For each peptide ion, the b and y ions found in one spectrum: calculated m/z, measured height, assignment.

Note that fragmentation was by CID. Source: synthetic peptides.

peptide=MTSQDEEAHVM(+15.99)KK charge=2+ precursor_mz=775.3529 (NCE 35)
mz 1403.593 abund 15.0 "b12"
mz 1317.610 abund 10.0 "y11"
mz 1275.498 abund 20.0 "b11"
mz 1230.578 abund 5.0 "y10"
mz 1128.463 abund 50.0 "b10"
mz 1102.520 abund 15.0 "y9"
mz 1029.394 abund 30.0 "b9"
mz 987.493 abund 45.0 "y8"
mz 892.335 abund 10.0 "b8"
mz 858.450 abund 20.0 "y7"
mz 821.298 abund 10.0 "b7"
mz 729.408 abund 45.0 "y6"
mz 709.833 abund 30.0 "y12++"
mz 702.300 abund 20.0 "b12++"
mz 692.256 abund 10.0 "b6"
mz 659.309 abund 100.0 "y11++"
mz 658.370 abund 30.0 "y5"
mz 615.793 abund 5.0 "y10++"
mz 563.213 abund 30.0 "b5"
mz 521.312 abund 15.0 "y4"
mz 448.186 abund 5.0 "b4"
mz 422.243 abund 15.0 "y3"

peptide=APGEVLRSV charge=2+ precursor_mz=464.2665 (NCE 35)
mz 856.489 abund 1.0 "y8"
mz 759.436 abund 25.0 "y7"
mz 723.415 abund 3.0 "b7"
mz 702.414 abund 4.0 "y6"
mz 573.372 abund 23.0 "y5"
mz 567.314 abund 3.0 "b6"
mz 474.303 abund 20.0 "y4"
mz 454.230 abund 7.0 "b5"
mz 428.748 abund 100.0 "y8++"
mz 405.727 abund 6.0 "b8++"
mz 380.222 abund 1.0 "y7++"
mz 362.211 abund 5.0 "b7++"
mz 361.219 abund 9.0 "y3"
mz 355.161 abund 11.0 "b4"
mz 226.119 abund 2.0 "b3"
mz 205.118 abund 2.0 "y2"
mz 169.097 abund 5.0 "b2"

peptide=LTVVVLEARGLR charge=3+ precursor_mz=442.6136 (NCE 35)
mz 606.875 abund 8.0 "y11++"
mz 556.351 abund 100.0 "y10++"
mz 506.817 abund 34.0 "y9++"
mz 457.283 abund 16.0 "y8++"
mz 413.276 abund 2.0 "b4"
mz 407.748 abund 6.0 "y7++"
mz 351.206 abund 2.0 "y6++"
mz 286.685 abund 5.0 "y5++"
mz 215.139 abund 9.0 "b2"